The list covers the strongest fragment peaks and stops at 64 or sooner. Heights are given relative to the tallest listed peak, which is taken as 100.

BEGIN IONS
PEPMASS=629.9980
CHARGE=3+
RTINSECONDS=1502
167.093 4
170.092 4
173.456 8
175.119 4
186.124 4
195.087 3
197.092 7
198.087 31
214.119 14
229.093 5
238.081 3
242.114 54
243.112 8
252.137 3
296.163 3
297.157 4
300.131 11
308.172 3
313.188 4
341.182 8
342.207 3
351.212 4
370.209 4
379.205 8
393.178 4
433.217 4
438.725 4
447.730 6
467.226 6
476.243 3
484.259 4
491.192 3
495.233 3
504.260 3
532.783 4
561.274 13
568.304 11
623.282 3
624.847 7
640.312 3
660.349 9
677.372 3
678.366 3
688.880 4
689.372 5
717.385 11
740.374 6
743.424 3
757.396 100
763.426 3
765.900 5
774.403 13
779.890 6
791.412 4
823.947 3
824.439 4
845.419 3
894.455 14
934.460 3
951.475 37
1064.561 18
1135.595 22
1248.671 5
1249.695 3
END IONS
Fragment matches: 757.396 y8 | 242.114 b2 | 951.475 y10 | 1135.595 y12 | 1064.561 y11 | 894.455 y9 | 214.119 a2 | 561.274 y6 | 774.403 y17++ | 717.385 y16++ | 568.304 y12++ | 300.131 int NGGA | 660.349 y7 | 379.205 y8++ | 341.182 b3 | 624.847 y13++ | 447.730 y9++ | 740.374 y8-NH3 | 1248.671 y13 | 229.093 int NGG | 765.900 y17-NH3++ | 313.188 a3 | 532.783 y11++ | 824.439 b9 | 791.412 b18-H2O++ | 175.119 y1 | 167.093 int GH-CO | 438.725 y9-H2O++ | 433.217 y4 | 688.880 y15++ | 823.947 y18++ | 476.243 y10++ | 308.172 int LGH | 195.087 int GH | 623.282 b7-NH3 | 640.312 b7 | 504.260 y5 | 934.460 y10-NH3
Potential peptides:
- (+26.02)-TNVNGGAIALGHPVGASGNR	medium

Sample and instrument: This one is from Fusobacterium nucleatum subsp. nucleatum ATCC 23726. Sample details: strain: ATCC 23726. Peptides were produced with trypsin as the protease. Fragmentation by HCD; spectra measured on Orbitrap Fusion.